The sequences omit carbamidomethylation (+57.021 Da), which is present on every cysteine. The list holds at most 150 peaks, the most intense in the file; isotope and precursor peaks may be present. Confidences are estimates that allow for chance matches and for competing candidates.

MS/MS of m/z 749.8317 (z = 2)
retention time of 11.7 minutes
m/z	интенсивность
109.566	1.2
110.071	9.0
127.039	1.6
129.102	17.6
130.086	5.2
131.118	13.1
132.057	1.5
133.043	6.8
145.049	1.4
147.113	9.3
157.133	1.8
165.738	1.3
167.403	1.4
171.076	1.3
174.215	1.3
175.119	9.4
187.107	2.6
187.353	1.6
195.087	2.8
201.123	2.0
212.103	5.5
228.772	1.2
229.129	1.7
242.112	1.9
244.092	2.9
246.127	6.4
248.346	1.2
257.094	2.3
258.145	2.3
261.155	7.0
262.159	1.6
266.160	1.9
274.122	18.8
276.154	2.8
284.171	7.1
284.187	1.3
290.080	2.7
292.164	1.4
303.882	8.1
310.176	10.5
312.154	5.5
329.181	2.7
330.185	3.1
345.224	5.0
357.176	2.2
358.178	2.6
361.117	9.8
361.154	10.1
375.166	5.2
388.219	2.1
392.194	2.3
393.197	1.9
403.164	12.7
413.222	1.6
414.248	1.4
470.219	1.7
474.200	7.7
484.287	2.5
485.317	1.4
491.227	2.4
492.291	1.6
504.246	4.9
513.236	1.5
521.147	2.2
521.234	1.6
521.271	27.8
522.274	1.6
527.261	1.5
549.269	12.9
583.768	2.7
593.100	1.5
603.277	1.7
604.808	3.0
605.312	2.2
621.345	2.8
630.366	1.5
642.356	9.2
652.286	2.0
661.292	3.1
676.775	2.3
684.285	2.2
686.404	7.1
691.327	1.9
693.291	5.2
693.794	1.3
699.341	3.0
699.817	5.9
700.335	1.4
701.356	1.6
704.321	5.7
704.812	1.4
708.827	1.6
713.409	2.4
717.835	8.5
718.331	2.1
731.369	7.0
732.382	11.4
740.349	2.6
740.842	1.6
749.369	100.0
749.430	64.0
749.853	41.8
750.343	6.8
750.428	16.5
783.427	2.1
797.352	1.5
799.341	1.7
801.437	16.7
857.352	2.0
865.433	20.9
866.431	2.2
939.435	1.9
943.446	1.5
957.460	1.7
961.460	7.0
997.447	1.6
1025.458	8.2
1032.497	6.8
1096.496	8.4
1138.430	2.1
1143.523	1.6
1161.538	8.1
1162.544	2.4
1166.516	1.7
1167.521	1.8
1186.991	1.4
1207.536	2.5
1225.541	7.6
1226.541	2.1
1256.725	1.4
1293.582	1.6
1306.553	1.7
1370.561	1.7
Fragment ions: [(110.071, "H immonium"), (129.102, "y1-H2O"), (130.086, "y1-NH3"), (133.043, "C(cam) immonium"), (147.113, "y1"), (246.127, "a2"), (266.160, "y2-H2O"), (274.122, "b2"), (284.171, "y2"), (361.117, "int. CEA"), (375.166, "a3"), (403.164, "b3"), (474.200, "b4"), (484.287, "y4"), (513.236, "y8^2+"), (521.147, "int. CEAC"), (621.345, "y5"), (661.292, "y11-CH4SO^2+"), (676.775, "b11^2+"), (684.285, "y11-H2O^2+"), (693.291, "y11^2+"), (693.794, "y11^2+ 13C"), (717.835, "prec-CH4SO^2+"), (718.331, "prec-CH4SO^2+ 13C"), (801.437, "y7-CH4SO"), (865.433, "y7"), (866.431, "y7 13C"), (961.460, "y8-CH4SO"), (1025.458, "y8"), (1032.497, "y9-CH4SO"), (1096.496, "y9"), (1161.538, "y10-CH4SO"), (1162.544, "y10-CH4SO 13C"), (1207.536, "y10-H2O"), (1225.541, "y10"), (1226.541, "y10 13C")]
Candidate: LCEACPM[Oxidation]HSLHK
Posterior probability: 99%
Mods: oxidation on M7
Monoisotopic mass: 1497.6527 Da
Precursor mass error: -2.6 ppm
Matched intensity: 31%
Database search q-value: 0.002
Protein: TBC1 domain family member 4 (TBC1D4, O60343)
Position in protein: 452-463

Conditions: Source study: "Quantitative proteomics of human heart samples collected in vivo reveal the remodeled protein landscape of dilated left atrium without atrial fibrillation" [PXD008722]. This one is from Homo sapiens. The protein sample was treated with trypsin for digestion. Spectra were acquired by HCD fragmentation; the instrument was Q Exactive.